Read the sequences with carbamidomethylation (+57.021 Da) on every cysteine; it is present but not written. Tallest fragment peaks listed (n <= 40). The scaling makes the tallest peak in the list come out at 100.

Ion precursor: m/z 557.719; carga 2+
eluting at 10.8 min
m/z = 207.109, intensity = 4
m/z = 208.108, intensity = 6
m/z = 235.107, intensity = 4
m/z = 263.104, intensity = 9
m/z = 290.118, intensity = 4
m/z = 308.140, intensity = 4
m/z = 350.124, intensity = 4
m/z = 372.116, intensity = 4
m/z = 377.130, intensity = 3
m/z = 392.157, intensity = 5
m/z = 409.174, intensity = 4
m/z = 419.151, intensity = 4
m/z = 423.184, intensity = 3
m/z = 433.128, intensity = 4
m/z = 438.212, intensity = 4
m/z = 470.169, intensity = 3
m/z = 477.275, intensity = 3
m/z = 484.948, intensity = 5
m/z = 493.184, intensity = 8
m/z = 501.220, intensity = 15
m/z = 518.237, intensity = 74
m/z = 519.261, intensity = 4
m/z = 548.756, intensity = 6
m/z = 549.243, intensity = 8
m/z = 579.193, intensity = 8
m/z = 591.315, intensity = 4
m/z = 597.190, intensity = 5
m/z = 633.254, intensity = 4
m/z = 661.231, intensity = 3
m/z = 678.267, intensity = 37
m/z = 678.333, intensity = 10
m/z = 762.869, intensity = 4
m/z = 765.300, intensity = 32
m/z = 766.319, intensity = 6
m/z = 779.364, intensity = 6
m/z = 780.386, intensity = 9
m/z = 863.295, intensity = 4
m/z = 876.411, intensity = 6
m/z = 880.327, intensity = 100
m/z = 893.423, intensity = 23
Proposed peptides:
* SFDSCPNCK (confidence 99%)
Explained intensity: 60%
Bonds covered: 4 of 8
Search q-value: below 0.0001
Protein match: Hydrogenase maturation factor HypA (hypA, A5FD03)
Species: Flavobacterium johnsoniae
Residues whose order the peaks leave open: S1-F2, P6-K9
Interpreted peaks: 880.33 -> y7 | 518.24 -> y4 | 678.27 -> y5 | 765.30 -> y6 | 263.10 -> FD internal | 597.19 -> b5 | 290.12 -> y2-NH3 | 419.15 -> b4-H2O | 235.11 -> b2 | 863.30 -> y7-NH3

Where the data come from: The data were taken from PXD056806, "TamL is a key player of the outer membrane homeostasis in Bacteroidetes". The material is from Flavobacterium johnsoniae. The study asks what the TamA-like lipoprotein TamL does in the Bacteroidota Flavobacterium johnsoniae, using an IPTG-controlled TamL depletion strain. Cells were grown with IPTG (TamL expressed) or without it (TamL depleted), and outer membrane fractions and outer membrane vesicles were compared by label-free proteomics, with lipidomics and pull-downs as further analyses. The sample: medium: CYE medium. The peptides result from digestion with trypsin. MS/MS acquired on timsTOF Pro.